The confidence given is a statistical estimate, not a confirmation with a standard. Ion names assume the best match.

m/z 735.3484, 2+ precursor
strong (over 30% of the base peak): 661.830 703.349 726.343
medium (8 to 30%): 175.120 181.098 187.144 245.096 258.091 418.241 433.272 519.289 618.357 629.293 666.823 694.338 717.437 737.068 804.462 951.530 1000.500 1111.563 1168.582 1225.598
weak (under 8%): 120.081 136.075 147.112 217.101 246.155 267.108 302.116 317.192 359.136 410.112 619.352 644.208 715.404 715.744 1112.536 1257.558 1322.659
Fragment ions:
y(1) +R 175.12
y(2) +A 246.16
y(3) +A 317.19
y(4) +T 418.24
y(5) +T 519.29
y(6) +V 618.36
y(7) +V 717.44
y(8) +S 804.46
y(9) +F 951.53
y(10) +C(+57.02) 1111.56
y(11) +G 1168.58
y(12) +G 1225.60
y(13) +P 1322.66
y(13)^2 661.83
b(2) +M(+15.99)P 245.10
b(3) +G 302.12
b(4) +G 359.14
b(2)-64 181.10
a(2) 217.10
precursor-64^2 703.35
precursor-18^2 726.34
F immonium 120.08
Plausible peptides:
#1 M(+15.99)PGGC(+57.02)FSVVTTAAR, firm, 99%
Mods: oxidation on M1 and carbamidomethylation on C5
Calculated mass: 1468.6803 Da
Intensity explained: 74%
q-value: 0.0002
Protein match: Tomm-40 (WBGene00114739, A0A8R1YIK4)
Position in protein: 179-192
Taxon: Pristionchus pacificus
Neutral mass: 1468.682 Da

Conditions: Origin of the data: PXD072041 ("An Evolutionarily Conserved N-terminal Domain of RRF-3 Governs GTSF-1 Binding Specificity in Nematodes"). The study's record names Caenorhabditis briggsae and Pristionchus pacificus. The study tests whether the nematode GTSF-1 binds the RNA-dependent RNA polymerase RRF-3, rather than PIWI, across nematode species, and maps the binding domain. Immunoprecipitation with mass spectrometry of GTSF-1 from gravid adult lysates of C. briggsae and P. pacificus was compared with rabbit IgG control pull-downs or gtsf-1 deletion animals, with 4 biological replicates. Sample details: material: whole animals (gravid adults); genotype: wild type; treatment: IgG control (rabbit IgG); time: adult; extract: immunoprecipitation. Digestion of the proteins employed trypsin. Note that the data were acquired on Q Exactive Plus with HCD fragmentation.